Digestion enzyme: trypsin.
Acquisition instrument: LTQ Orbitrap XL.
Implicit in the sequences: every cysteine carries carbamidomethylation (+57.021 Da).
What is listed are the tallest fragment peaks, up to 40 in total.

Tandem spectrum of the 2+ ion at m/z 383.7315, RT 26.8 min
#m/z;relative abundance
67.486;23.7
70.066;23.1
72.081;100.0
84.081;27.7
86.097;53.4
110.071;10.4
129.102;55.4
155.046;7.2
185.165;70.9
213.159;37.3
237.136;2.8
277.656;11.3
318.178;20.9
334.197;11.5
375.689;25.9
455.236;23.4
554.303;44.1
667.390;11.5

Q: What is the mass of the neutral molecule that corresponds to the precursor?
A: It comes to 765.448 Da, via (m/z − 1.00728) × 2.

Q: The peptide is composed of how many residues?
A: Its length is 7 residues.

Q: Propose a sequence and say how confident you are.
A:
1. VLVHGNK, 0.99

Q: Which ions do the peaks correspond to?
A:
318.178 y3
455.236 y4
554.303 y5
277.656 y5^2+
667.390 y6
334.197 y6^2+
213.159 b2
129.102 y1-18
185.165 a2
237.136 internal VH
72.081 Imm-V
84.081 Imm-K-17
86.097 Imm-L/I
110.071 Imm-H